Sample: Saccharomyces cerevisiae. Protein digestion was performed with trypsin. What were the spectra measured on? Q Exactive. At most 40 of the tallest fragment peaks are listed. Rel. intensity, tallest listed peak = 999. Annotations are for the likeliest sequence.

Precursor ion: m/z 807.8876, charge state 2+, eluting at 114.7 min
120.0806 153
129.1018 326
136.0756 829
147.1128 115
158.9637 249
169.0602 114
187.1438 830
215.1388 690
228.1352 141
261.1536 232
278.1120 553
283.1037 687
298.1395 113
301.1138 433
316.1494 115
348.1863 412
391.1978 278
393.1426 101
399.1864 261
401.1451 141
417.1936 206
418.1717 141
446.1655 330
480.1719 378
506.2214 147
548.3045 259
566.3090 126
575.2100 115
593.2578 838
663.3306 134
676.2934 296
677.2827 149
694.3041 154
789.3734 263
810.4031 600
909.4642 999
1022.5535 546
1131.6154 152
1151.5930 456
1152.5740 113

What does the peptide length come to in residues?
14 residues long.

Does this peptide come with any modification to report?
Negative.

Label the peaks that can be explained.
147.1128	y1+ +K
261.1536	y2+ +N
348.1863	y3+ +S
548.3045	y5+ +TV
663.3306	y6+ +D
810.4031	y7+ +F
909.4642	y8+ +V
1022.5535	y9+ +I
1151.5930	y10+ +E
301.1138	b3+ +EGN
129.1018	y1-H2O+
169.0602	b2-H2O+
283.1037	b3-H2O+
446.1655	b4-H2O+
575.2100	b5-H2O+
278.1120	NY internal
298.1395	DTV-H2O internal
316.1494	DTV internal
120.0806	F immonium
136.0756	Y immonium

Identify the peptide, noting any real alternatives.
- EGNYEIVFDTVSNK | 99%

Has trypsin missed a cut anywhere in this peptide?
No missed cleavages.

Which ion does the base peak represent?
Peak m/z 909.4642 -> y8+: the last 8 residues (VFDTVSNK), charge 1+.